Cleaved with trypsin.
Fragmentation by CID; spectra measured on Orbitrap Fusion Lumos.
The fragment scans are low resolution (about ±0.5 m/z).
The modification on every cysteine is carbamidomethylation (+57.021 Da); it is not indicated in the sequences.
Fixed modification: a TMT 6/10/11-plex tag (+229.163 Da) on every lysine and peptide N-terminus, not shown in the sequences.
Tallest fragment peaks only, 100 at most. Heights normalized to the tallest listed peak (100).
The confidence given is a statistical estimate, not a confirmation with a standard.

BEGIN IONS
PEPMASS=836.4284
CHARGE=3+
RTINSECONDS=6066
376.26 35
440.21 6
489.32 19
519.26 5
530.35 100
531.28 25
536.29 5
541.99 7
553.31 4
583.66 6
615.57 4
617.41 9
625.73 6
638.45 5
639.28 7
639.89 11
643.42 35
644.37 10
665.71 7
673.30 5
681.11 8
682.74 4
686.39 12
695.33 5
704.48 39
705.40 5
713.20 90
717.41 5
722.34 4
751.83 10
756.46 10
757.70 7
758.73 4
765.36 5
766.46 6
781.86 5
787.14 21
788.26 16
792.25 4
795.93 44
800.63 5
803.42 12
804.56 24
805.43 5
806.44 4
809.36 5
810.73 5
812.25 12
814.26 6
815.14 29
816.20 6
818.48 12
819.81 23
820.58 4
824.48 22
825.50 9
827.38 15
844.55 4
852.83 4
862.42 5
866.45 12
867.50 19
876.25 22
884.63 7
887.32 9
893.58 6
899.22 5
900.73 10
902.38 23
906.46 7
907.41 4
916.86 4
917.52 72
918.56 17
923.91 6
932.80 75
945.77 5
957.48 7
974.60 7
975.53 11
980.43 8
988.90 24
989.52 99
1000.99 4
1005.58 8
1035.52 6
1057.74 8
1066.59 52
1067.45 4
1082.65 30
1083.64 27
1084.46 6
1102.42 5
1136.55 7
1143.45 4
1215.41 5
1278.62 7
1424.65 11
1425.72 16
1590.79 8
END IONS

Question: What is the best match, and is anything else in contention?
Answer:
* SDSPTSLPENNMSDVSQLK 0.99

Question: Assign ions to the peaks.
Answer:
376.26  y1
489.32  y2
617.41  y3
704.48  y4
803.42  y5
918.56  y6
1005.58  y7
1136.55  y8
1590.79  y12
519.26  b3
717.41  b5
917.52  b7
751.83  b12++
902.38  b15++
1066.59  b18++
1000.99  b17-H2O++
1057.74  b18-H2O++
686.39  b11++ or y4-H2O
705.40  y4 M+1

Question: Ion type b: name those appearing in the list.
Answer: b3, b5, b7, b12, b15 and b18.